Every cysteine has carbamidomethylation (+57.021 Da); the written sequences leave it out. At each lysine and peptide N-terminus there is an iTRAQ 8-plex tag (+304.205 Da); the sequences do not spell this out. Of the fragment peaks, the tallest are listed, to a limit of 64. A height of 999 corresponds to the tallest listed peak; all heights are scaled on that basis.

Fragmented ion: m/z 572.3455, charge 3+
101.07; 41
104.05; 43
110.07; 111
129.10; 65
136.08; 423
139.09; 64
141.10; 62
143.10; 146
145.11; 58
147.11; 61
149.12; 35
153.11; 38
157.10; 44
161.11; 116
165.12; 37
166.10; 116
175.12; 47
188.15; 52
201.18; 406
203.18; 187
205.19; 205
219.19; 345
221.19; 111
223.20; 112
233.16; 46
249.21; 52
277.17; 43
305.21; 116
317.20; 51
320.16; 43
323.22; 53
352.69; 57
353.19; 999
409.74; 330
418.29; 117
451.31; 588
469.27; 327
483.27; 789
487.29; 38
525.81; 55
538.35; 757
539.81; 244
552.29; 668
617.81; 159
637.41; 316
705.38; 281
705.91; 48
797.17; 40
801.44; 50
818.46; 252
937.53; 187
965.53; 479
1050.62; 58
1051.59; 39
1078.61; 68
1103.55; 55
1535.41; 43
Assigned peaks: y(1) (451.31); y(2) (538.35); y(3) (637.41); b(3) (705.38); b(3) 2+ (353.19); b(4) (818.46); b(4) 2+ (409.74); b(5) (965.53); b(5) 2+ (483.27); b(6) (1078.61); b(6) 2+ (539.81); b(4)-NH3 (801.44); a(5) (937.53); a(6) (1050.62); whole tag (305.21)
Rank 1: REDLFIVSK
Confidence: 0.99
Alternative assignments: n/a
Calculated monoisotopic mass: 1714.0239 Da | Mass error: -5.4 ppm | Explained intensity: 53% | Cleavages seen: 6 of 8

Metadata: enzyme=trypsin. What were the spectra measured on? Q Exactive.